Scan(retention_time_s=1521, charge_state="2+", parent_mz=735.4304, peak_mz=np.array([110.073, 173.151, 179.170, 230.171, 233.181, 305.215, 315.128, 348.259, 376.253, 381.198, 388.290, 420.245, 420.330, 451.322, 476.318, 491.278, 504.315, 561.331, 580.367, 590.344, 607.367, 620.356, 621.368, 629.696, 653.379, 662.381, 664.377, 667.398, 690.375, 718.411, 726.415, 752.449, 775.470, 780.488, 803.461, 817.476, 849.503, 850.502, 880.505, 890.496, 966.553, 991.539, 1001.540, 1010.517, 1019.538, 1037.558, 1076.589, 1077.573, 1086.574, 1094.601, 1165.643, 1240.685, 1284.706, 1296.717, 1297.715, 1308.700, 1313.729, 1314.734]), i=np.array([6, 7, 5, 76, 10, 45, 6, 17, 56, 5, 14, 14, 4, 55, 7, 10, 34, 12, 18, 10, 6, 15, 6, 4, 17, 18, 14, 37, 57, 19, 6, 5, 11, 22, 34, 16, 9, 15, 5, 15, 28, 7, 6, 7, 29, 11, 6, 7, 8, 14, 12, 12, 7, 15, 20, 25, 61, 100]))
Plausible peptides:
#1 [TMTpro]-AQGELSEK[TMTpro] | firm
Modified residues: a TMTpro tag on the N-terminus and a TMTpro tag on K8
Elemental formula: C51[13C]14H110N12[15N]4O21
Intensity explained: 48%
Bonds covered: 7 of 7
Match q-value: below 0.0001
Taxon: Mus musculus
Stretches of unproven order: none
Identified fragments: 451.322 = y1; 580.367 = y2; 667.398 = y3; 780.488 = y4; 966.553 = y6; 1094.601 = y7; 376.253 = b1; 504.315 = b2; 561.331 = b3; 690.375 = b4; 803.461 = b5; 890.496 = b6; 1019.538 = b7; 1076.589 = y7-H2O; 1077.573 = y7-NH3; 1001.540 = b7-H2O; 348.259 = a1; 476.318 = a2; 662.381 = a4; 775.470 = a5; 991.539 = a7; 726.415 = p-H2O²⁺; 305.215 = whole tag

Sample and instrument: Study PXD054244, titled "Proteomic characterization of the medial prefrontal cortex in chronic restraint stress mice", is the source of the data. The sample originates from Mus musculus. Proteolytic enzyme: trypsin. Spectra were acquired on Orbitrap Fusion Lumos.